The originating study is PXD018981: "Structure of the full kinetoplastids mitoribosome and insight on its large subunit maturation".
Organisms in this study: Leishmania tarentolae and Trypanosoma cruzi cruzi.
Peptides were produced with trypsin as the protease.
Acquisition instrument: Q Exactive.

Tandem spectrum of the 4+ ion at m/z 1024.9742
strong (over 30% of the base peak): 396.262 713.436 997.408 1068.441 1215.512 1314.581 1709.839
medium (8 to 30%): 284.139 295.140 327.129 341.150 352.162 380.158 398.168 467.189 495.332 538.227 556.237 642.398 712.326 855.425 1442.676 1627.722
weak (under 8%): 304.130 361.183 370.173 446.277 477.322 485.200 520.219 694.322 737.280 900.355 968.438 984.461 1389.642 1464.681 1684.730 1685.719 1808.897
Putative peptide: GPN(+0.98)GASAGVGAQHSQC(+57.02)FGPWYASVPGLKVFAPYSC(+57.02)EDAR (prob. 85%)
Chemical formula: C181H262N50O56S2 | Precursor mass error: +1.1 ppm | Bond coverage: 17 of 38 | Organism: Leishmania tarentolae | Measured neutral mass: 4095.868 Da
Fragment annotation: 284.139 (internal PW), 327.129 (b4), 361.183 (y3), 370.173 (a5), 380.158 (b5-H2O), 396.262 (internal PGLK), 398.168 (b5), 446.277 (internal KVFA), 467.189 (b6-H2O), 485.200 (b6), 495.332 (internal PGLKV), 538.227 (b7-H2O), 556.237 (b7), 642.398 (internal PGLKVF), 694.322 (b9-H2O), 712.326 (b9), 737.280 (y6), 855.425 (y15++), 900.355 (y7), 968.438 (b12), 997.408 (y8), 1068.441 (y9), 1215.512 (y10), 1314.581 (y11), 1442.676 (y12), 1684.730 (b18), 1709.839 (y15), 1808.897 (y16)